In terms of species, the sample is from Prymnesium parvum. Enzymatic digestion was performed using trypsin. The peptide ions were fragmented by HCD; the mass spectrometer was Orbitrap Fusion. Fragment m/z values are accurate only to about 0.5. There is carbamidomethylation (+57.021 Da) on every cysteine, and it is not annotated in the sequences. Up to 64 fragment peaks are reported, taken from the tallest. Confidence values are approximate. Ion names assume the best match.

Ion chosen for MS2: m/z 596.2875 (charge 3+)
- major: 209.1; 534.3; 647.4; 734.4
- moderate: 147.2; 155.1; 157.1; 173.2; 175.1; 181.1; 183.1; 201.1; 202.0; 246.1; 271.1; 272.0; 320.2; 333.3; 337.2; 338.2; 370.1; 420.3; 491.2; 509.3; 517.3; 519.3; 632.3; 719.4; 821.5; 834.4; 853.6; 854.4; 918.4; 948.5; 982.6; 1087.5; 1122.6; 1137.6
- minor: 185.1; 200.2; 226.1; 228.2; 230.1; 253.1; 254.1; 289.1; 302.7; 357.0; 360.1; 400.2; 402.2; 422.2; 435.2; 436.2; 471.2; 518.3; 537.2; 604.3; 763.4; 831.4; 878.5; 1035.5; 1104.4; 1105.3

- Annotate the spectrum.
  147.2 (y1 +K); 246.1 (y2 +V); 333.3 (y3 +S); 420.3 (y4 +S); 534.3 (y5 +N); 647.4 (y6 +I); 734.4 (y7 +S); 821.5 (y8 +S); 1137.6 (y11 +SDN); 201.1 (b2 +EA); 272.0 (b3 +A); 400.2 (b4 +Q); 537.2 (b5 +H); 228.2 (y2-H2O); 918.4 (y9-NH3); 183.1 (b2-H2O); 632.3 (b6-H2O); 834.4 (b8-H2O); 1035.5 (b10-H2O); 173.2 (a2); 509.3 (a5)

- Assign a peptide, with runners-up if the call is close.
    EAAQHISDNSSINSSVK (prob. 0.99)

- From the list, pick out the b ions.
  b2, b3, b4 and b5.

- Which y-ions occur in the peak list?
  y1, y2, y3, y4, y5, y6, y7, y8 and y11.